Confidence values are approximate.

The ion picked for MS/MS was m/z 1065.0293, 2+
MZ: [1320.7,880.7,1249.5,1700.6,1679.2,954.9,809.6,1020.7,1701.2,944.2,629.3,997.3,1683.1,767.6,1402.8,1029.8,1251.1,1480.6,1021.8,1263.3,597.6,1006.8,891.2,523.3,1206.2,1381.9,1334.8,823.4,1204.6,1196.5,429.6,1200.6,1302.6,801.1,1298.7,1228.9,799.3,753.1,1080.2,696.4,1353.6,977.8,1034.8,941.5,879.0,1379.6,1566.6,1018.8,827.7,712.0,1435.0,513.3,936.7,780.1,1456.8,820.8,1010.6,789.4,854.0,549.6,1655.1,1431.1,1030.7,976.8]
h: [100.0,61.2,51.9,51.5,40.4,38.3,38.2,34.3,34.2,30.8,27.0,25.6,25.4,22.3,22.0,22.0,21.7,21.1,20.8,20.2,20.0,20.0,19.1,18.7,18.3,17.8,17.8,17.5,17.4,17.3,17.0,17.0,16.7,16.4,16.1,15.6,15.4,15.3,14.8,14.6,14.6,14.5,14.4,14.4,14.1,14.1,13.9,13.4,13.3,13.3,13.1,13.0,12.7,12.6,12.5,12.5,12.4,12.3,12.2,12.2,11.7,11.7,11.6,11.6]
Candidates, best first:
- MLAIPGLIAPSELQDEMVDS (90%)
Mods: none | Error: +0.4 ppm | Matched intensity: 32% | Bond coverage: 9 of 19 | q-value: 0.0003 | Observed mass: 2128.044 Da | Order not shown by the fragments: M1-I4, P5-L7, S11-E12, D15-E16, M17-S20
Ion assignments:
* 429.6 = b4+
* 696.4 = b7+
* 809.6 = b8+
* 823.4 = y7+
* 880.7 = b9+
* 936.7 = y8+
* 977.8 = b10+
* 1249.5 = y11+
* 1320.7 = y12+
* 1435.0 = b14+
* 1679.2 = b16+
* 1700.6 = y16+

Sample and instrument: Organisms in this study: Triticum aestivum and [Pennisetum] glaucum subsp. monodii. Recorded for this sample: extract: total protein, SDS-PAGE pre-fractionated, in-gel tryptic digest. The digesting enzyme was trypsin. Instrument: LTQ Orbitrap Elite; fragmentation: CID. The fragment scans are low resolution (about ±0.5 m/z).